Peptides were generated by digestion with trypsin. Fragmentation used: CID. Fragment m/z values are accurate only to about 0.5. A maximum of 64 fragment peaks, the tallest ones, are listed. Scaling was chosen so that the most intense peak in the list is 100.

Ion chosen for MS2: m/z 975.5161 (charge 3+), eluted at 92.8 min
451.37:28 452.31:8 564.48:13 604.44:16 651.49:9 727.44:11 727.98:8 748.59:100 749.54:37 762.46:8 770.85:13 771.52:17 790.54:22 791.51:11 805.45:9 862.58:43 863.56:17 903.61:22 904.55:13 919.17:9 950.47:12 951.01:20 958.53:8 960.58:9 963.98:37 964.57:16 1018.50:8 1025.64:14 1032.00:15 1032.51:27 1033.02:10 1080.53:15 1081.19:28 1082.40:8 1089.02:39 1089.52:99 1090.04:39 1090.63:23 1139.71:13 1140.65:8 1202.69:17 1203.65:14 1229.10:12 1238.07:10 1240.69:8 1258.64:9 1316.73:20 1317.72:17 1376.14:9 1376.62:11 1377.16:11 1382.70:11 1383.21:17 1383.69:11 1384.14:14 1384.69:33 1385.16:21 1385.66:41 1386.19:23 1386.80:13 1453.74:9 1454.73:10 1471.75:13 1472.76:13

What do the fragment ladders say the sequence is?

Precursor m/z 975.5161, charge 3+, neutral mass 2923.526 Da.

y ladder (C-terminus first), start = water + proton (19.018):
y1 451.37: +432.35 = K(+304.21)
y2 564.48: +113.11 = L/I
y3 651.49: +87.01 = S
y4 748.59: +97.10 = P
y5 862.58: +113.99 = N
y6 1025.64: +163.06 = Y
y7 1139.71: +114.07 = N
y8 1240.69: +100.98 = T
y10 1384.69: +144.00 = a gap that may be G + S (this step gives no order)
y11 1471.75: +87.06 = S
Interval from the last y ion to the full peptide (MH+): 1452.78 = a gap that this step does not resolve

b series, reading in from the N-terminus, initial value a proton (1.007):
b(n) 604.44: +603.43 = a gap that may be L/I + W, after taking off the terminal +304.21 (this step gives no order)
b(n) 790.54: +186.10 = W
b(n) 903.61: +113.07 = L/I
b(n) 960.58: +56.97 = G
b(n) 1202.69: +242.11 = a gap that may be E + L/I, or N + Q (this step gives no order)
b(n) 1316.73: +114.04 = N
b(n) 1453.74: +137.01 = H

The steps fix [603.43]WLG[242.11]NHS[144.00]TNYNPSLK(+304.21), where a mass stands for residues that they leave open. L stands for leucine or isoleucine, which have the same mass.

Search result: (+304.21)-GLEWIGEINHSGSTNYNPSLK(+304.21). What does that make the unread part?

603.43: (+304.21)-GLE, 603.355 by calculation
242.11: EI, 242.127 by calculation
144.00: GS, 144.053 by calculation
Peptide mass: 2923.533 Da (calculated).

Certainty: confident
Marked peaks: y1 at 451.37 | y2 at 564.48 | y3 at 651.49 | y4 at 748.59 | y5 at 862.58 | y6 at 1025.64 | y7 at 1139.71 | y8 at 1240.69 | y10 at 1384.69 | y11 at 1471.75 | b3 at 604.44 | b4 at 790.54 | b5 at 903.61 | b6 at 960.58 | b8 at 1202.69 | b9 at 1316.73 | b10 at 1453.74 | b15(2+) at 950.47 | b16(2+) at 1032.00 | b17(2+) at 1089.02 | b10(2+) or y11-H2O(2+) at 727.44 | y1 isotope at 452.31 | y4 isotope at 749.54 | b4 isotope at 791.51 | y5 isotope at 863.56 | b5 isotope at 904.55 | y7 isotope at 1140.65 | b8 isotope at 1203.65 | b9 isotope at 1317.72 | y11 isotope at 1472.76